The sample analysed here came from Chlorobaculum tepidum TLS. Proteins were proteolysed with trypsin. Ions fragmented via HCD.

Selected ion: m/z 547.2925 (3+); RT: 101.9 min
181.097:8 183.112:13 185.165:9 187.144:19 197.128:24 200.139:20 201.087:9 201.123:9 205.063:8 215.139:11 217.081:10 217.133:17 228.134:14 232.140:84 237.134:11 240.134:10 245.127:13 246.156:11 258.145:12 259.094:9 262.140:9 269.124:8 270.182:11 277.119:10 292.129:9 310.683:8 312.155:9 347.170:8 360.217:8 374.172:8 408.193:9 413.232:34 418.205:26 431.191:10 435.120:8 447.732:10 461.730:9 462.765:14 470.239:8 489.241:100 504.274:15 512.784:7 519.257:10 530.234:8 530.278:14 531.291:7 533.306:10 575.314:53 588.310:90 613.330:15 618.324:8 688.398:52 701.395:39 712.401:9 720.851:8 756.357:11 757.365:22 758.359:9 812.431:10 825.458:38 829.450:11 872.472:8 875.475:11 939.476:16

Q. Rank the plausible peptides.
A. KKM(ox)PFYQIVAADGR
P(correct): 0.99
Other possibilities: none close

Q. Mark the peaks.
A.
* 232.14 = y2
* 347.17 = y3
* 418.21 = y4
* 489.24 = y5
* 245.13 = y5 2+
* 588.31 = y6
* 701.40 = y7
* 829.45 = y8
* 939.48 = b7
* 470.24 = b7 2+
* 812.43 = y8-NH3
* 875.48 = b7-CH4SO
* 461.73 = b7-NH3 2+
* 408.19 = int PFY